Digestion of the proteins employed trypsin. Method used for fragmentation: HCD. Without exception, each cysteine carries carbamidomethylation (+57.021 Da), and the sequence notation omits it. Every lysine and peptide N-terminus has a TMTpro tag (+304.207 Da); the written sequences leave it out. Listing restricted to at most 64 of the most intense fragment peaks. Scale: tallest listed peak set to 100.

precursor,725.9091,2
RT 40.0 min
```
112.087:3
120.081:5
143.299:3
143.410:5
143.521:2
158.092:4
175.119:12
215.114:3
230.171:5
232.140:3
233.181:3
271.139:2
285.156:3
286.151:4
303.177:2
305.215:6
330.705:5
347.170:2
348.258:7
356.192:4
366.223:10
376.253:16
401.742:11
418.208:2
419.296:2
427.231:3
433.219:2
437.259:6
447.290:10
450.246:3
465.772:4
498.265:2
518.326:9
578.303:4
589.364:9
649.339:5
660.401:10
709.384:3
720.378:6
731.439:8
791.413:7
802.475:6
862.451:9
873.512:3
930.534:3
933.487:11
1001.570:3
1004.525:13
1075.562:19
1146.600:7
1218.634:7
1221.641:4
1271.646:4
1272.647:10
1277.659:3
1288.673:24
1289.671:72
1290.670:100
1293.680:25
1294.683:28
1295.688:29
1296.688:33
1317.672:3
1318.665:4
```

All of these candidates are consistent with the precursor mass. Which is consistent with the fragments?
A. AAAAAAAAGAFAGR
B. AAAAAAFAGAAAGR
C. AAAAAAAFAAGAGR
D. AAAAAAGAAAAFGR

A, which is AAAAAAAAGAFAGR. Counting the matched b and y ions gives 22 for A, 15 for B, 17 for C and 17 for D.

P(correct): 0.99
Peak labels: 1075.56 y13+; 376.25 b1+; 1004.53 y12+; 175.12 y1+; 933.49 y11+; 447.29 b2+; 660.40 b5+; 518.33 b3+; 862.45 y10+; 589.36 b4+; 731.44 b6+; 791.41 y9+; 348.26 a1+; 305.22 cleaved tag; 720.38 y8+; 802.48 b7+; 649.34 y7+; 120.08 imm. F; 578.30 y6+; 286.15 y3-NH3+; 158.09 y1-NH3+; 873.51 b8+; 285.16 int(AAAA); 450.25 y4+; 215.11 y2-NH3+; 232.14 y2+; 1001.57 b10+; 930.53 b9+; 112.09 imm. R-NH3; 433.22 y4-NH3+; 347.17 int(AGAF); 419.30 a2+; 303.18 y3+; 271.14 int(AAAG)